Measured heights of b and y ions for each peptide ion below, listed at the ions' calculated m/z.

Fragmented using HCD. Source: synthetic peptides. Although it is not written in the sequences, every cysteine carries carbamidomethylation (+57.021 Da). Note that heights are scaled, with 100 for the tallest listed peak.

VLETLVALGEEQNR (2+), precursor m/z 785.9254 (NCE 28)
175.119	3	y(1)+
213.160	20	b(2)+
289.162	3	y(2)+
342.202	8	b(3)+
417.220	6	y(3)+
443.250	17	b(4)+
508.262	1	y(9)++
546.263	11	y(4)+
556.334	18	b(5)+
655.403	8	b(6)+
675.306	14	y(5)+
726.440	10	b(7)+
732.327	100	y(6)+
839.524	4	b(8)+
845.411	49	y(7)+
896.545	1	b(9)+
916.448	96	y(8)+
1015.517	72	y(9)+
1025.588	1	b(10)+
1128.601	17	y(10)+
1229.648	17	y(11)+
1358.691	12	y(12)+
1471.775	1	y(13)+

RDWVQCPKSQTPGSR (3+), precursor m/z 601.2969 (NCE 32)
175.119	12	y(1)+
208.616	2	y(4)++
259.140	2	y(5)++
272.135	11	b(2)+
279.145	3	b(4)++
319.172	2	y(3)+
343.174	12	b(5)++
416.225	39	y(4)+
423.190	6	b(6)++
430.733	5	y(8)++
458.215	9	b(3)+
479.259	32	y(9)++
517.273	22	y(5)+
557.283	37	b(4)+
559.275	14	y(10)++
579.280	15	b(9)++
623.304	3	y(11)++
643.309	5	b(10)++
645.331	27	y(6)+
672.838	2	y(12)++
685.342	63	b(5)+
693.833	4	b(11)++
732.363	100	y(7)+
765.878	9	y(13)++
770.870	2	b(13)++
814.386	1	b(14)++
823.391	7	y(14)++
845.372	57	b(6)+
860.458	13	y(8)+
957.511	38	y(9)+
1070.520	5	b(8)+
1117.542	7	y(10)+
1245.600	1	y(11)+

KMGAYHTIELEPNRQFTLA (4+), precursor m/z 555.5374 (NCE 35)
203.139	56	y(2)+
230.113	8	b(6)+++
260.143	5	b(2)+
276.136	4	b(5)++
344.665	15	b(6)++
368.211	6	y(6)++
395.189	47	b(7)++
425.213	4	b(11)+++
451.731	15	b(8)++
516.253	100	b(9)++
547.612	7	b(14)+++
551.265	6	b(5)+
572.795	58	b(10)++
590.298	43	b(15)+++
637.316	50	b(11)++
639.321	20	b(16)+++
659.344	8	y(11)++
673.004	6	b(17)+++
688.324	20	b(6)+
884.944	11	b(15)++
958.478	12	b(16)++
1009.002	9	b(17)++
1031.498	8	b(9)+

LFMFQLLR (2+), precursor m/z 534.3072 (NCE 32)
175.119	31	y(1)+
261.160	34	b(2)+
529.346	23	y(4)+
676.414	44	y(5)+
807.455	100	y(6)+
954.523	21	y(7)+

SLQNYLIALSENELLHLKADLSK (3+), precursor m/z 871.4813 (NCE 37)
147.113	40	y(1)+
201.123	100	b(2)+
234.145	51	y(2)+
329.182	29	b(3)+
347.229	42	y(3)+
443.225	16	b(4)+
462.256	22	y(4)+
533.293	46	y(5)+
606.288	38	b(5)+
661.388	40	y(6)+
774.472	53	y(7)+
798.933	33	y(14)++
855.475	19	y(15)++
890.994	37	y(16)++
911.531	66	y(8)+
947.536	20	y(17)++
1024.615	31	y(9)+
1137.699	24	y(10)+

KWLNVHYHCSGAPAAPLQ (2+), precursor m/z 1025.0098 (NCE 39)
147.076	100	y(1)+
260.160	66	y(2)+
315.182	5	b(2)+
357.213	82	y(3)+
428.250	21	y(4)+
596.340	9	y(6)+
641.377	8	b(5)+
691.825	9	b(11)++
704.825	7	y(13)++
727.343	15	b(12)++
775.870	6	b(13)++
778.436	18	b(6)+
941.499	17	b(7)+
1078.558	11	b(8)+
1453.679	7	b(12)+

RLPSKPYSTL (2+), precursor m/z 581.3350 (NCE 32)
132.102	14	y(1)+
233.150	16	y(2)+
270.192	20	b(2)+
320.182	5	y(3)+
340.216	13	b(6)++
421.748	29	b(7)++
454.277	18	b(4)+
465.264	17	b(8)++
515.788	74	b(9)++
580.298	27	y(5)+
582.372	100	b(5)+
708.393	2	y(6)+
842.488	29	b(7)+
892.477	6	y(8)+
929.520	10	b(8)+
1005.562	3	y(9)+
1030.568	3	b(9)+

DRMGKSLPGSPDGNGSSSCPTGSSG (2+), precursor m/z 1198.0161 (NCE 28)
505.225	79	y(6)+
588.292	23	b(5)+
665.256	14	y(7)+
675.324	6	b(6)+
788.408	100	b(7)+
839.320	8	y(9)+
942.483	7	b(9)+
945.907	21	b(19)++
983.373	6	y(11)+
1029.515	22	b(10)+
1044.957	22	b(21)++
1073.468	13	b(22)++
1116.984	24	b(23)++
1140.503	18	y(24)++
1154.438	29	y(13)+
1160.500	19	b(24)++
1241.594	36	b(12)+
1366.518	12	y(15)+
1607.624	8	y(18)+

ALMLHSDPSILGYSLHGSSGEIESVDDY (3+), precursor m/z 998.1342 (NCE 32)
182.081	74	y(1)+
185.128	13	b(2)+
297.108	46	y(2)+
316.169	33	b(3)+
412.135	19	y(3)+
429.253	7	b(4)+
511.203	7	y(4)+
566.312	43	b(5)+
598.235	6	y(5)+
618.326	4	b(12)++
653.344	22	b(6)+
727.278	4	y(6)+
768.371	78	b(7)+
840.362	3	y(7)+
865.424	3	b(8)+
868.445	12	b(16)++
896.956	8	b(17)++
940.472	11	b(18)++
952.456	16	b(9)+
983.988	8	b(19)++
1012.499	7	b(20)++
1065.540	28	b(10)+
1077.020	100	b(21)++
1133.562	27	b(22)++
1178.624	17	b(11)+
1198.083	25	b(23)++
1235.645	9	b(12)+
1241.600	10	b(24)++
1398.709	9	b(13)+
1485.741	4	b(14)+
1598.825	6	b(15)+
1735.884	4	b(16)+

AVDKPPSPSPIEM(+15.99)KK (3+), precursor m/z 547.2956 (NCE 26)
147.113	2	y(1)+
171.113	32	b(2)+
256.147	1	b(5)++
275.208	1	y(2)+
286.140	5	b(3)+
304.674	3	b(6)++
348.190	3	b(7)++
381.215	54	y(6)++
396.716	5	b(8)++
414.235	3	b(4)+
422.243	3	y(3)+
424.731	2	y(7)++
440.232	7	b(9)++
473.257	31	y(8)++
488.759	1	b(10)++
511.287	2	b(5)+
516.773	1	y(9)++
551.286	7	y(4)+
565.300	3	y(10)++
608.340	1	b(6)+
613.826	69	y(11)++
664.370	6	y(5)+
677.874	14	y(12)++
695.372	25	b(7)+
735.387	100	y(13)++
761.423	53	y(6)+
784.921	10	y(14)++
848.455	9	y(7)+
879.457	14	b(9)+
945.507	7	y(8)+
1032.539	1	y(9)+
1129.592	2	y(10)+
1226.645	2	y(11)+

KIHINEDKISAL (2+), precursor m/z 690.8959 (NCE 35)
132.102	36	y(1)+
203.139	43	y(2)+
242.186	21	b(2)+
290.171	23	y(3)+
379.245	68	b(3)+
403.255	3	y(4)+
425.725	32	b(7)++
489.772	55	b(8)++
492.329	57	b(4)+
531.350	13	y(5)+
546.314	39	b(9)++
570.306	100	y(10)++
589.830	33	b(10)++
606.372	13	b(5)+
625.349	27	b(11)++
626.848	5	y(11)++
646.377	11	y(6)+
735.415	18	b(6)+
775.420	4	y(7)+
850.442	90	b(7)+
889.463	36	y(8)+
978.537	46	b(8)+
1002.547	17	y(9)+
1091.621	19	b(9)+
1139.605	14	y(10)+

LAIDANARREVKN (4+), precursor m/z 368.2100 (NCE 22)
133.061	4	y(1)+
185.128	15	b(2)+
261.156	1	y(2)+
291.507	1	y(7)+++
298.213	1	b(3)+
353.200	7	y(9)+++
360.224	1	y(3)+
391.543	11	y(10)+++
413.233	1	b(8)++
413.239	1	b(4)+
429.237	100	y(11)+++
436.757	1	y(7)++
452.916	84	y(12)+++
493.778	1	y(8)++
529.297	13	y(9)++
586.810	84	y(10)++
643.352	7	y(11)++